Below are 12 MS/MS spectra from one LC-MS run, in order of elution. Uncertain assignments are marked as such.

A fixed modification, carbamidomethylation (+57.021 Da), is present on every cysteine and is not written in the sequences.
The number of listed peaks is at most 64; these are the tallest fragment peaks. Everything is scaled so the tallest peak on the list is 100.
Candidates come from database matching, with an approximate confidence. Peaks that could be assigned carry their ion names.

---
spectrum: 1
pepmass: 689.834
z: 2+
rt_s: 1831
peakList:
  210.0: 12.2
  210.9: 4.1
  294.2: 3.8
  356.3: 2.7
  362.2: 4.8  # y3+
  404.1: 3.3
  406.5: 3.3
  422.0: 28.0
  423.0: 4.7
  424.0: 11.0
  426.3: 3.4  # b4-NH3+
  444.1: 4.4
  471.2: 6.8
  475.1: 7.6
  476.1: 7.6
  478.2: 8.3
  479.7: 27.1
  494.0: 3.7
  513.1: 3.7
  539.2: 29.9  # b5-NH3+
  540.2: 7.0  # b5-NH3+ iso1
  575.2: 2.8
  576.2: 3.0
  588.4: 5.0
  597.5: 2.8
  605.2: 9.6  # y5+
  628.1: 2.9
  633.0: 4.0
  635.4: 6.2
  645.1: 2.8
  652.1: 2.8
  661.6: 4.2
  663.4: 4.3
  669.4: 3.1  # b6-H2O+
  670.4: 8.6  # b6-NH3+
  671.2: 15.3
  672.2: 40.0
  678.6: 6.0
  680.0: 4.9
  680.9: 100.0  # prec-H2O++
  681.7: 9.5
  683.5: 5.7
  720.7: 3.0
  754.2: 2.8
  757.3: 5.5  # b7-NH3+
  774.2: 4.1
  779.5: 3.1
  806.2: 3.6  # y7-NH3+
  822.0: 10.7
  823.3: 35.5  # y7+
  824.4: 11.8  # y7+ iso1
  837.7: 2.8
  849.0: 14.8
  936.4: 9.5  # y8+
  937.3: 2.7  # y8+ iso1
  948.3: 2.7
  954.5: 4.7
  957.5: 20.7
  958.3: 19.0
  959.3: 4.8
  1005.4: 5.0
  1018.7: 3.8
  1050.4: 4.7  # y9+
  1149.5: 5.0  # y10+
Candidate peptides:
1. QTVNLMSNESQK - 99%
Calculated monoisotopic mass: 1377.6558 Da; Order not shown by the fragments: Q1-T2, M6-S7, N8-E9, S10-K12

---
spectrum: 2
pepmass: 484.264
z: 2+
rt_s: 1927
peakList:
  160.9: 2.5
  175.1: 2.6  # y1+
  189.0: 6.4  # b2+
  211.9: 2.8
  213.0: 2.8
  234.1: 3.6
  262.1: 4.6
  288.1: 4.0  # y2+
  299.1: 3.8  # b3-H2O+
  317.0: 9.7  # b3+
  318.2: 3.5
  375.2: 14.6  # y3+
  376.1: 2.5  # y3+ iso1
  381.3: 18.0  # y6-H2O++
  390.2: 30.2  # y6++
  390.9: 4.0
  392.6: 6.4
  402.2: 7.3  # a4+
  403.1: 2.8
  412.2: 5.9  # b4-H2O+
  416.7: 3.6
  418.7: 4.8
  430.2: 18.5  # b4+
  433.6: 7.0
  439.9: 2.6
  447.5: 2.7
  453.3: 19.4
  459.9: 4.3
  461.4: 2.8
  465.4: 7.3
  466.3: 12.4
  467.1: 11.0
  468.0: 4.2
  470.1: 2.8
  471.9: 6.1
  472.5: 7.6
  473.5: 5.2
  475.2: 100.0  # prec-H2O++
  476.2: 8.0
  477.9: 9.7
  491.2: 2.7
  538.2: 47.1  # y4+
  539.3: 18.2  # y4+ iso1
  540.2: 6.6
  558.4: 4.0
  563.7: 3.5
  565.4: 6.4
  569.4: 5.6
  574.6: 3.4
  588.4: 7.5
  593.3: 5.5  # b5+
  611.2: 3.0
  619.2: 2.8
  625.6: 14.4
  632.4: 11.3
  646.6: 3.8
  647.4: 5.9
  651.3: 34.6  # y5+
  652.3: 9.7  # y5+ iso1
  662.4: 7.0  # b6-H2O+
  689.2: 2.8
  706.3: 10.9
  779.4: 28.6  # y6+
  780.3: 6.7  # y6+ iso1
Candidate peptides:
1. TSQIYSIR - 99%
Calculated monoisotopic mass: 966.5134 Da; Order not shown by the fragments: T1-S2

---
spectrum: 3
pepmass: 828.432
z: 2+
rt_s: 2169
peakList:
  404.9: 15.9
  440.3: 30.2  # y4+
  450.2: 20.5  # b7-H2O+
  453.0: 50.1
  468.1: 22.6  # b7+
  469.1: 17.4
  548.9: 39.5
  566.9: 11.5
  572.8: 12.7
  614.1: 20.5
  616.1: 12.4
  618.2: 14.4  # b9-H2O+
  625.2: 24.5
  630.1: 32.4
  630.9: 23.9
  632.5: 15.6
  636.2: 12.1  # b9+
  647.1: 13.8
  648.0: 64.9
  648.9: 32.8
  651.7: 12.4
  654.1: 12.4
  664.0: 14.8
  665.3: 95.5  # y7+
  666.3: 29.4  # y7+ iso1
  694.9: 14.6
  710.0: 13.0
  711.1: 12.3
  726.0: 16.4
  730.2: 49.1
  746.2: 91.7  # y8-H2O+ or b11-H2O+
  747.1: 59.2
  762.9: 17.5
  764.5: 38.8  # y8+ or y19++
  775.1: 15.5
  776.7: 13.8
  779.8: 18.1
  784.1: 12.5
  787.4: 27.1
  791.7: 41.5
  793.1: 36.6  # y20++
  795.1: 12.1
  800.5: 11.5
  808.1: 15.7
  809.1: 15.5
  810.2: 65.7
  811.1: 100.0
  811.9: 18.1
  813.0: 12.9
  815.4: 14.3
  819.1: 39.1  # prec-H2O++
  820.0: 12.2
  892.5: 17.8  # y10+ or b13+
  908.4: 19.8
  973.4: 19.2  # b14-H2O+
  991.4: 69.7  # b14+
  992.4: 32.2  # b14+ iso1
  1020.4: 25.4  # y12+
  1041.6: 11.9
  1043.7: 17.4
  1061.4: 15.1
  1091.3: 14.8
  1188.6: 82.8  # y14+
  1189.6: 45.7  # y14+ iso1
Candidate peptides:
1. AGGPGGAPAGAGAVPGAPAPR - 90%
Calculated monoisotopic mass: 1654.8540 Da; Order not shown by the fragments: G2-A7, P8-A9, G10-V14, P15-A17, P18-R21

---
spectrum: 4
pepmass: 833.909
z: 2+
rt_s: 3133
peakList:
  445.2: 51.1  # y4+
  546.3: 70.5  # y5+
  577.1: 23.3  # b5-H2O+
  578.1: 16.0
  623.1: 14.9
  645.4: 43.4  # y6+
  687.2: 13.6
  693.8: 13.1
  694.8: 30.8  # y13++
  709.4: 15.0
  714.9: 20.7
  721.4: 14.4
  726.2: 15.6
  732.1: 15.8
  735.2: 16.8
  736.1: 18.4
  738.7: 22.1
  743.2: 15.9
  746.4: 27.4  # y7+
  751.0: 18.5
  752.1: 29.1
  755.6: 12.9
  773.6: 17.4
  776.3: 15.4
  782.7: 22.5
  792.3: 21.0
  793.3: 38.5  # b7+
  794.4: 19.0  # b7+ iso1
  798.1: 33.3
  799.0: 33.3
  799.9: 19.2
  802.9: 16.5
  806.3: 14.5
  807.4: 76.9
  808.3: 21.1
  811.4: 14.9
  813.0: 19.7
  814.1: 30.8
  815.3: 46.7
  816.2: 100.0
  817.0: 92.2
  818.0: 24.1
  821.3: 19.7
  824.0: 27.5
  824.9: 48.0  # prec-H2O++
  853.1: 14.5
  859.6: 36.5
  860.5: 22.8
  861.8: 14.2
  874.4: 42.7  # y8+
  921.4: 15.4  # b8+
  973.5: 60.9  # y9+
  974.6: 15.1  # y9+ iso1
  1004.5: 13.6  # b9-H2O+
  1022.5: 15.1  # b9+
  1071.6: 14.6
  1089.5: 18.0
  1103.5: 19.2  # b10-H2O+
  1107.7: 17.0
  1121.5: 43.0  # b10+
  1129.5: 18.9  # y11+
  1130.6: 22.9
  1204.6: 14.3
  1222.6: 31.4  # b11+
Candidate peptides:
1. YDVCGVVQTVTPNSK - 99%
Calculated monoisotopic mass: 1665.8032 Da; Order not shown by the fragments: Y1-D2, V3-C4, G5-V6, P12-K15

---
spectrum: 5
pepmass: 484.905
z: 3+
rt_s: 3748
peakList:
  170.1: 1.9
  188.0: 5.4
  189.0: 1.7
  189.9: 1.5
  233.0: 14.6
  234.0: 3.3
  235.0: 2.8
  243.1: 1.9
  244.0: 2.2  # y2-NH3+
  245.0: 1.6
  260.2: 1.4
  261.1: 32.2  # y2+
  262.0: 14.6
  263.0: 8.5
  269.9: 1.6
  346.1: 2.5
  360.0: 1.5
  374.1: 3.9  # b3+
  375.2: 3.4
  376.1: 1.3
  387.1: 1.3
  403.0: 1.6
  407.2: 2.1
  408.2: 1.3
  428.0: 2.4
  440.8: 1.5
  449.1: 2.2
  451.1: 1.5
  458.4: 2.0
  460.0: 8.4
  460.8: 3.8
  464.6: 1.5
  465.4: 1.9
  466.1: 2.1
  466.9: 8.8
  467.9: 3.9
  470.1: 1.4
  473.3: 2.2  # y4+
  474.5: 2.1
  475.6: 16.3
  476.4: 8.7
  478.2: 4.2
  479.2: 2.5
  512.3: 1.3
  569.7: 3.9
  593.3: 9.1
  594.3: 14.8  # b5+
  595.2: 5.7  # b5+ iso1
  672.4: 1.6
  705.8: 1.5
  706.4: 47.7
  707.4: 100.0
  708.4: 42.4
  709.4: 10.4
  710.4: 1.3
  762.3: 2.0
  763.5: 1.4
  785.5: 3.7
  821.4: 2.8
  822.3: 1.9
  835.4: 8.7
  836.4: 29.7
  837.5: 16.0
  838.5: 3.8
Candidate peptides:
1. DEEGYPAFALVNK - 45%
2. DEEGYPAFAIVNK - 45%
The sequence fits with Ile and with Leu.

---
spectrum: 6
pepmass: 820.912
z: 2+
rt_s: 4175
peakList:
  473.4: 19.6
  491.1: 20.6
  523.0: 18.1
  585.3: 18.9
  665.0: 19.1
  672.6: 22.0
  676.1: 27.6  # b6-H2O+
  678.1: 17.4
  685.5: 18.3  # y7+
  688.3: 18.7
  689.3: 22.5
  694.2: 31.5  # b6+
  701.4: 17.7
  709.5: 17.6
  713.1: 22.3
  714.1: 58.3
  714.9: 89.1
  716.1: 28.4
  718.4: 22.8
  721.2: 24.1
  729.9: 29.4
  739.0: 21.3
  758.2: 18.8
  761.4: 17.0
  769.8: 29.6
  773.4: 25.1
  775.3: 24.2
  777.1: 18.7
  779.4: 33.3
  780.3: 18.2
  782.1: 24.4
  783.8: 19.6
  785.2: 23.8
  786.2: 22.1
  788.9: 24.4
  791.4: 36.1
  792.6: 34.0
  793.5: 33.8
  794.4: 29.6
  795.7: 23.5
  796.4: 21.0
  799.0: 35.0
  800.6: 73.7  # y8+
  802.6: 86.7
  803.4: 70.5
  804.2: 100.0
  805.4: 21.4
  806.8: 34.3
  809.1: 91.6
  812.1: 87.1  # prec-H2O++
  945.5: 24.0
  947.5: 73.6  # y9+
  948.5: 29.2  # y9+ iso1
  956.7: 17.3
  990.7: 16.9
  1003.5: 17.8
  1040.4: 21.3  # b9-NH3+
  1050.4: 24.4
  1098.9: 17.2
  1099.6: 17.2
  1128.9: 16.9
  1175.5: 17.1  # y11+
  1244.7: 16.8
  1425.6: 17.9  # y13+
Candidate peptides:
1. NTYSDLFDTPVLAGK - 90%
Calculated monoisotopic mass: 1639.8094 Da; Order not shown by the fragments: N1-T2, Y3-S4, D5-L6, T9-K15

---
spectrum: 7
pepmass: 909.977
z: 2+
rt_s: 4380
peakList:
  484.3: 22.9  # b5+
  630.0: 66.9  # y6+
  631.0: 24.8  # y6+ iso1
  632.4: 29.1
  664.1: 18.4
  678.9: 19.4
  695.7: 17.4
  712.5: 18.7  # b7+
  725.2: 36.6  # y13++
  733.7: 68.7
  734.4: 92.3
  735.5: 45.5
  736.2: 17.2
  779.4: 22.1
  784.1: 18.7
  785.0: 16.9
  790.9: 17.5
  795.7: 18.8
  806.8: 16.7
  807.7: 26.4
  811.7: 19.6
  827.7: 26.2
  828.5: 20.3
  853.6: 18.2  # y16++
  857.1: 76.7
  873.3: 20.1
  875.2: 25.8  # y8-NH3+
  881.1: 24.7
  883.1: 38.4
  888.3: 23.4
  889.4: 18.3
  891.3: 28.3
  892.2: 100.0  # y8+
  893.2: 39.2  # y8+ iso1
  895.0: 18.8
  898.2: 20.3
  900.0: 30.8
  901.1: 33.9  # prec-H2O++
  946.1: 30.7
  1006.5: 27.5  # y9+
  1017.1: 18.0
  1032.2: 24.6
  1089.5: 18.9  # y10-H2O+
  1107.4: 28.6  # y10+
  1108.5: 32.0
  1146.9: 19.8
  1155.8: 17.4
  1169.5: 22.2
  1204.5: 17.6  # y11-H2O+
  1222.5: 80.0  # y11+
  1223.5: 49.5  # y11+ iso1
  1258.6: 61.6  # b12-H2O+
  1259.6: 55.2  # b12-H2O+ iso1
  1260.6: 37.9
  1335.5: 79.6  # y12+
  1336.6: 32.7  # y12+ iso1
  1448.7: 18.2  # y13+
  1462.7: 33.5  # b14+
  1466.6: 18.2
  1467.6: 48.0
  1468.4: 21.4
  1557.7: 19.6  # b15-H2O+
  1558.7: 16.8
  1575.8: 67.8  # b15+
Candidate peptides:
1. LGSLILDTNDFSGEIPK - 99%
Calculated monoisotopic mass: 1817.9411 Da; Order not shown by the fragments: G2-L4, D10-F11, S12-E14, P16-K17

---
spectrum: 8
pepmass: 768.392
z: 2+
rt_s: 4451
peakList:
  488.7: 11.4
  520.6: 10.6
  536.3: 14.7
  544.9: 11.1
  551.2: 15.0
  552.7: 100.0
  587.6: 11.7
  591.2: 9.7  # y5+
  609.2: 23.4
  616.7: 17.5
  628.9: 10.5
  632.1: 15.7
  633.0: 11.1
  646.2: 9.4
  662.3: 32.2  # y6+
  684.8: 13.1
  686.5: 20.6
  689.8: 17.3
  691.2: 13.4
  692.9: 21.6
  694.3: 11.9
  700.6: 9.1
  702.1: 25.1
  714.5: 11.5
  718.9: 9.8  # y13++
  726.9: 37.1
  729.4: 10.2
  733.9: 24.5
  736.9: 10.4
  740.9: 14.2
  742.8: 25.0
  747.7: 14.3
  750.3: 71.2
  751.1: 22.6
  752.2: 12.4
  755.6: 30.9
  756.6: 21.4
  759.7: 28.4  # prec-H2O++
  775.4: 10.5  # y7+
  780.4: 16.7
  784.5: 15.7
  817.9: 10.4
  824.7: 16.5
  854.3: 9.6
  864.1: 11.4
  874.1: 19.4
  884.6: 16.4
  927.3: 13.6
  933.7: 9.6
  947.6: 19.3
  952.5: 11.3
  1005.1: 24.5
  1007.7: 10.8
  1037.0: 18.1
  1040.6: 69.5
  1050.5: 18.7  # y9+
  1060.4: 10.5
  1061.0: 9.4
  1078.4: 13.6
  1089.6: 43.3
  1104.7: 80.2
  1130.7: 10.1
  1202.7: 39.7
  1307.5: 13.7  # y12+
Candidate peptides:
1. VEADAFQLALAEMK - 95%
Calculated monoisotopic mass: 1534.7701 Da; Order not shown by the fragments: A3-A5, F6-Q7, L10-K14

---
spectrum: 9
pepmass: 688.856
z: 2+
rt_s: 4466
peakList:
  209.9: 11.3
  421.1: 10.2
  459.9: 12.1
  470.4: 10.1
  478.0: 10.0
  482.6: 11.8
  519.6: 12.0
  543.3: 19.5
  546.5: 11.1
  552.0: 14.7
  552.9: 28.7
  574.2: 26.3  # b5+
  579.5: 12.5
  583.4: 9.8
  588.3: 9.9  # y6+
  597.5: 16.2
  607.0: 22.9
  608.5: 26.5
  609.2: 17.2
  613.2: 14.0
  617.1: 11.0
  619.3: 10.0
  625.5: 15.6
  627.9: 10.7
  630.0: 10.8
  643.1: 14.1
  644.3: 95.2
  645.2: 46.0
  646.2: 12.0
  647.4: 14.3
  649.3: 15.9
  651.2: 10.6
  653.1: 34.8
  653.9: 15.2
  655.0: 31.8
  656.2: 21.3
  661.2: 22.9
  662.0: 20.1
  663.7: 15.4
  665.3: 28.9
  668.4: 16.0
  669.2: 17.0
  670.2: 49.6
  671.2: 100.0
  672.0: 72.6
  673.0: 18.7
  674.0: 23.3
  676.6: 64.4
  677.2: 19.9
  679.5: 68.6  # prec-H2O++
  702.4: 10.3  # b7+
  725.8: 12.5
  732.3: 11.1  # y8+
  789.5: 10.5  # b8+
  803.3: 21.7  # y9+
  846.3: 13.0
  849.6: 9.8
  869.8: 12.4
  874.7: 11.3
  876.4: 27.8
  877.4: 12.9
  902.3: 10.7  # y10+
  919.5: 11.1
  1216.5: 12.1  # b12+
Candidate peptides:
1. FVIDVAGSQLDAAA - 90%
Calculated monoisotopic mass: 1375.6983 Da; Order not shown by the fragments: F1-D4, Q9-A12

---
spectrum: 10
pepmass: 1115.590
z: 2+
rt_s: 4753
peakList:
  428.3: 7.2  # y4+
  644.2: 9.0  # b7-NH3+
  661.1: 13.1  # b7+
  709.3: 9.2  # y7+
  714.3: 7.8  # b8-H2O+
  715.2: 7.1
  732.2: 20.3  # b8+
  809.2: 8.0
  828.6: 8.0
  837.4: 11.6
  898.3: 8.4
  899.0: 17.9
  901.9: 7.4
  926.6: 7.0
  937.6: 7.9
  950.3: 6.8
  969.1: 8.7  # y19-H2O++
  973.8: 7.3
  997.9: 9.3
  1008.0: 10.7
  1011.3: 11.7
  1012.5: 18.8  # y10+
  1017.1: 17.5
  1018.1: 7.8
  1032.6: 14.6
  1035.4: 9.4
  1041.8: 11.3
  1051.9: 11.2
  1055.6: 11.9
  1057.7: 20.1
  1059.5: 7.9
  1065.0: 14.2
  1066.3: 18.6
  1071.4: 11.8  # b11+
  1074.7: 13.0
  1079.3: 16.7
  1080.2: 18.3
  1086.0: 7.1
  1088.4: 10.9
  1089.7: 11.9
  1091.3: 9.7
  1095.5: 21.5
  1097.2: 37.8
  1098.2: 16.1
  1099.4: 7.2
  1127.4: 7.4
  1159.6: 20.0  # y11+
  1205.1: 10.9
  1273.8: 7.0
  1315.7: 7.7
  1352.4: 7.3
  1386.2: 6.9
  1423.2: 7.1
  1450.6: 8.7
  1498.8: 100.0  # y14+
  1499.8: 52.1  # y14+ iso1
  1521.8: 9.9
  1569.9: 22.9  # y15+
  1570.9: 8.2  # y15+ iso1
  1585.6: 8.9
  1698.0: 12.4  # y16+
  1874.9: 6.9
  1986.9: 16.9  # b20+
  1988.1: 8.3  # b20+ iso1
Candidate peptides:
1. GFADAAQAPELFTTTPALAIPK - 90%
Calculated monoisotopic mass: 2229.1681 Da; Order not shown by the fragments: G1-A6, P9-L11, P16-L18, A19-I20, P21-K22

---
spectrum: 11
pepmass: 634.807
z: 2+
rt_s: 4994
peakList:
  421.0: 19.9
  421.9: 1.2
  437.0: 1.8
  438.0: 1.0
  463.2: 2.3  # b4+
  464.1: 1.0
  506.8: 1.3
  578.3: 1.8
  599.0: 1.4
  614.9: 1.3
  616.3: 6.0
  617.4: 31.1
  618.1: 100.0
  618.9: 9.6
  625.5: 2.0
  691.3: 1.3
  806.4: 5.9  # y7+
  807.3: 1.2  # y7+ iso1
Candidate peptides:
1. GYLEDPTTM[Oxidation]LL - 60%
2. other - 40%

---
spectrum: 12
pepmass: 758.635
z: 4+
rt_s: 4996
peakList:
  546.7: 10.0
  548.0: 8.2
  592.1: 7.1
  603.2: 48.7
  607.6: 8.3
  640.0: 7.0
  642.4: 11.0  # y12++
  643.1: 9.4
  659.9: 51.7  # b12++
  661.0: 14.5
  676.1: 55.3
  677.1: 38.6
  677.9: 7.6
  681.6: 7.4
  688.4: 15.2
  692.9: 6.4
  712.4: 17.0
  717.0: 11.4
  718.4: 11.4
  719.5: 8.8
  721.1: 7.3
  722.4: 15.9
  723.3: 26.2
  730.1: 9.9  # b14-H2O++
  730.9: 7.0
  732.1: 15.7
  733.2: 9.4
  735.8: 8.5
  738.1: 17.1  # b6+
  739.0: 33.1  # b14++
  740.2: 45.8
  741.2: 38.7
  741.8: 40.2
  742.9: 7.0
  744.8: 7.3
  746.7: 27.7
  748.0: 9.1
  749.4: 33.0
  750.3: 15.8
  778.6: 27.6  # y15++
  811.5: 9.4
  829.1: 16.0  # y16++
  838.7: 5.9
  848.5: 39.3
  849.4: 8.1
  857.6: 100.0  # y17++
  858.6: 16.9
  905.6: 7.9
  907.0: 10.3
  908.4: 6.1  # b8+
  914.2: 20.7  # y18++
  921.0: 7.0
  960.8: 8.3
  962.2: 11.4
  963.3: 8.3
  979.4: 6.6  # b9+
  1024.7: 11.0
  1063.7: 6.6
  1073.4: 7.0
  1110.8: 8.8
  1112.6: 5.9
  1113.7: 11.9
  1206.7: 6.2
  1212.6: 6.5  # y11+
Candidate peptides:
1. YMDNDVVAAIILGTGTNAAYVEHANAIPK - 90%
Calculated monoisotopic mass: 3030.5121 Da; Order not shown by the fragments: Y1-V6, V7-A8, G15-N17, A19-K29

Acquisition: Digested with trypsin. The fragments were produced by CID. Fragment masses are of low resolution, good to about 0.5 m/z.